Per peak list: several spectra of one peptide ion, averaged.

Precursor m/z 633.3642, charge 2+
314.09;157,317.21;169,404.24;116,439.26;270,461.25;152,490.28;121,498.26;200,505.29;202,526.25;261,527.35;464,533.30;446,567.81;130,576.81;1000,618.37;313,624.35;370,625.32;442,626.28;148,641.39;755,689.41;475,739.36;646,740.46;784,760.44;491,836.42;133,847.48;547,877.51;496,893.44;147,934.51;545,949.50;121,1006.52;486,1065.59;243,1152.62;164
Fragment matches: y3 at 317.21 | y8++ at 439.26 | a5 at 498.26 | b5 at 526.25 | y5 at 527.35 | y10++ at 533.30 | y11-H2O++ at 567.81 | y11++ at 576.81 | precursor-H2O++ at 624.35 | b6 at 625.32 | y6 at 641.39 | b7 at 739.36 | y7 at 740.46 | b8 at 836.42 | y8 at 877.51 | b9 at 949.50 | b10 at 1006.52 | y10 at 1065.59 | y11 at 1152.62
Proposed sequence: ISSTHVNPLGIK 0.99
Modifications: none; Molecular formula: C56H96N16O17; Theoretical neutral mass: 1264.7139 Da; Bonds covered: 9 of 11; Residues the ladder does not order: S3-T4, I11-K12

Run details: Taxonomy: Zea mays. The fragmentation method was CID.